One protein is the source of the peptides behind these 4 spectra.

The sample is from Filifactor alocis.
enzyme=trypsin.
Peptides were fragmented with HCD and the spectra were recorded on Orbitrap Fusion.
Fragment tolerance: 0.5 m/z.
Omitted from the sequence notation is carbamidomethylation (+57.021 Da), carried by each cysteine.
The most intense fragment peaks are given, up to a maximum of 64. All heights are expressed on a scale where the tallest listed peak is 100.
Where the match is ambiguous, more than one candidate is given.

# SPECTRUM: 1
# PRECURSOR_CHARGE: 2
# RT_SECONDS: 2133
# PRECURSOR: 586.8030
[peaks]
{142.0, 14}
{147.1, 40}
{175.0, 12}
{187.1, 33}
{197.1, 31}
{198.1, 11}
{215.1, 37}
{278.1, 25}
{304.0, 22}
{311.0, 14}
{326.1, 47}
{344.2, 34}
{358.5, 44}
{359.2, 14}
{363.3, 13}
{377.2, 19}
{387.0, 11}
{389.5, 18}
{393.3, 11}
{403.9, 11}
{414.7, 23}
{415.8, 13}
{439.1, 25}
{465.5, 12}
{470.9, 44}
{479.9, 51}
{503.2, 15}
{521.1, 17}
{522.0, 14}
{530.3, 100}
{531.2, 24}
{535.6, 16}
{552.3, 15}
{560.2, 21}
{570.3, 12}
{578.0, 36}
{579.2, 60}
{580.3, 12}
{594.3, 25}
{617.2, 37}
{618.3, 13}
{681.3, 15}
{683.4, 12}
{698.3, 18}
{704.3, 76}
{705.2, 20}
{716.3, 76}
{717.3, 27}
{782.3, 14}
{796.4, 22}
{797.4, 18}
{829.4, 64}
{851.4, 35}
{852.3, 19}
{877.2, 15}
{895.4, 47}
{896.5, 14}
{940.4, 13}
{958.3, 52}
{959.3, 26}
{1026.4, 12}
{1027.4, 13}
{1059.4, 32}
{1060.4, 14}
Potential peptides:
* LTEIHSDVMK (firm)
Labelled peaks:
- 147.1: y1
- 278.1: y2
- 377.2: y3
- 579.2: y5
- 716.3: y6
- 358.5: y6++
- 829.4: y7
- 958.3: y8
- 479.9: y8++
- 1059.4: y9
- 530.3: y9++
- 215.1: b2
- 344.2: b3
- 594.3: b5
- 681.3: b6
- 796.4: b7
- 895.4: b8
- 1026.4: b9
- 359.2: y3-H2O
- 698.3: y6-H2O
- 940.4: y8-H2O
- 197.1: b2-H2O
- 326.1: b3-H2O
- 187.1: a2
- 578.0: precursor-H2O++
- 580.3: y5 isotope
- 717.3: y6 isotope
- 896.5: b8 isotope
- 959.3: y8 isotope
- 1060.4: y9 isotope

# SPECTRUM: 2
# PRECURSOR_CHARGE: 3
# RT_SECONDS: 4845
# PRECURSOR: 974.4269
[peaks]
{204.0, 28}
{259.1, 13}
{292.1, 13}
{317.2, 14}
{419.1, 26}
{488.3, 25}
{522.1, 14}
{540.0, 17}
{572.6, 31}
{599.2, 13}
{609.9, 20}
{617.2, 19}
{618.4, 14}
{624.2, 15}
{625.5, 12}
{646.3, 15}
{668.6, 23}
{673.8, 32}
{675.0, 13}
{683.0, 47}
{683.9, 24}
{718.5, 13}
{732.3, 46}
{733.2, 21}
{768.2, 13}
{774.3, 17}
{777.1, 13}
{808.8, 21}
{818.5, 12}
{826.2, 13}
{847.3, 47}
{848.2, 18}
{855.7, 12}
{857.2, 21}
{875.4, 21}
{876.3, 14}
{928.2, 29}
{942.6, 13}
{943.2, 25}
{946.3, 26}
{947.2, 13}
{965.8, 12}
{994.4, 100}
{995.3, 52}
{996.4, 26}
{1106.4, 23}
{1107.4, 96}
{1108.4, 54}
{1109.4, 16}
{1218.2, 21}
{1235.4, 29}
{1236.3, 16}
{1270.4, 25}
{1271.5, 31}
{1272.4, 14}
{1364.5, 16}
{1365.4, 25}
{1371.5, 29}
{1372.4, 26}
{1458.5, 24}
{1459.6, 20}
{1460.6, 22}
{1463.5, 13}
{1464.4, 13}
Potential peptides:
* VFM[+15.9949]HDGATACEEVSTYLFDDEGNLGK (firm)
Labelled peaks:
- 204.0: y2
- 317.2: y3
- 488.3: y5
- 617.2: y6
- 847.3: y8
- 994.4: y9
- 1107.4: y10
- 1270.4: y11
- 1371.5: y12
- 1458.5: y13
- 646.3: b5
- 774.3: b7
- 875.4: b8
- 946.3: b9
- 1106.4: b10
- 1235.4: b11
- 1364.5: b12
- 683.0: b12++
- 1463.5: b13
- 826.2: b15++
- 599.2: y6-H2O
- 857.2: b8-H2O
- 928.2: b9-H2O
- 732.3: y7 or b13++
- 848.2: y8 isotope
- 876.3: b8 isotope
- 947.2: b9 isotope
- 995.3: y9 isotope
- 1108.4: y10 isotope
- 1236.3: b11 isotope
- 1372.4: y12 isotope
- 1459.6: y13 isotope
- 1464.4: b13 isotope

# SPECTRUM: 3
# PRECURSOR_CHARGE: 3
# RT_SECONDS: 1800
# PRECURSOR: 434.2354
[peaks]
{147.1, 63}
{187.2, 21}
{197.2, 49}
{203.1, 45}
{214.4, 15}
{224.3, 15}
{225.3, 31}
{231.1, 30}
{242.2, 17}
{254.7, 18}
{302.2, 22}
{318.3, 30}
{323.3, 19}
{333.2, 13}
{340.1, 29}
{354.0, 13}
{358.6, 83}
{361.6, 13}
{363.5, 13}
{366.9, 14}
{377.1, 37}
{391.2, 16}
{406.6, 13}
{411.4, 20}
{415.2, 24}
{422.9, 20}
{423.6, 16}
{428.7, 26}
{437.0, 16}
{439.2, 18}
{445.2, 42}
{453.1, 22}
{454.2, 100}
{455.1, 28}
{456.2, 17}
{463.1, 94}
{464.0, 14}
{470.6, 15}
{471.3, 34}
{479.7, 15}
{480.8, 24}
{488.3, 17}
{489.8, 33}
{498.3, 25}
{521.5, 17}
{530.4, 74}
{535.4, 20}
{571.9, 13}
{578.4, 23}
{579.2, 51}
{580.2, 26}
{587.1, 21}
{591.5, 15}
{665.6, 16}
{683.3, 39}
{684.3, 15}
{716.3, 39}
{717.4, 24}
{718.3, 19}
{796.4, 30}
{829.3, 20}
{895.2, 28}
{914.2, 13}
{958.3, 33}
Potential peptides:
* KLTEIHSDVMK (firm)
Labelled peaks:
- 147.1: y1
- 377.1: y3
- 579.2: y5
- 716.3: y6
- 358.6: y6++
- 829.3: y7
- 415.2: y7++
- 958.3: y8
- 479.7: y8++
- 530.4: y9++
- 242.2: b2
- 361.6: b6++
- 463.1: b8++
- 580.2: y5 isotope

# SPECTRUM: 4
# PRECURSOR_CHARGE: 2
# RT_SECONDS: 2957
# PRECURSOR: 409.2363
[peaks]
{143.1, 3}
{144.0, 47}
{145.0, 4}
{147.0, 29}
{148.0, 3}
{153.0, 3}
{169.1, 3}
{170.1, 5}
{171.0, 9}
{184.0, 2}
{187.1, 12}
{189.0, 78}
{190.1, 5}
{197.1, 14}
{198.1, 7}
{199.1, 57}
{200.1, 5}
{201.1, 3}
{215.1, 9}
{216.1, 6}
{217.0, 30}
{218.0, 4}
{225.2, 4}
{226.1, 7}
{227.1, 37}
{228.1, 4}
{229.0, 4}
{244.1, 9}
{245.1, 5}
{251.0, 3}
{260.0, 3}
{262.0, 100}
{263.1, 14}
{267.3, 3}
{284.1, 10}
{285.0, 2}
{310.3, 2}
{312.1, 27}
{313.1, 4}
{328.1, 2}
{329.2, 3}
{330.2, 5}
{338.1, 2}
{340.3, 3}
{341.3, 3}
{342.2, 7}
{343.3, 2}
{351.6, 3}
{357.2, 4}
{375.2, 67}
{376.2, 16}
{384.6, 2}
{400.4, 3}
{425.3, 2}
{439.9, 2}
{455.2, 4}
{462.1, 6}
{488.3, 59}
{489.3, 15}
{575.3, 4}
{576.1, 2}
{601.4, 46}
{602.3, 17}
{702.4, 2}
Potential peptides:
* DTLIIDK (firm)
Labelled peaks:
- 147.0: y1
- 262.0: y2
- 375.2: y3
- 488.3: y4
- 601.4: y5
- 702.4: y6
- 217.0: b2
- 330.2: b3
- 244.1: y2-H2O
- 312.1: b3-H2O
- 189.0: a2
- 376.2: y3 isotope
- 489.3: y4 isotope
- 602.3: y5 isotope

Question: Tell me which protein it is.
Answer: TldD/PmbA family protein (HMPREF0389_01308, D6GT70).

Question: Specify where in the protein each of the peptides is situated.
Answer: KLTEIHSDVMK (140-150), LTEIHSDVMK (141-150), VFMHDGATACEEVSTYLFDDEGNLGK (289-314), DTLIIDK (315-321).

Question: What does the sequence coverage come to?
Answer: Together they cover 44 out of 473 residues (9%).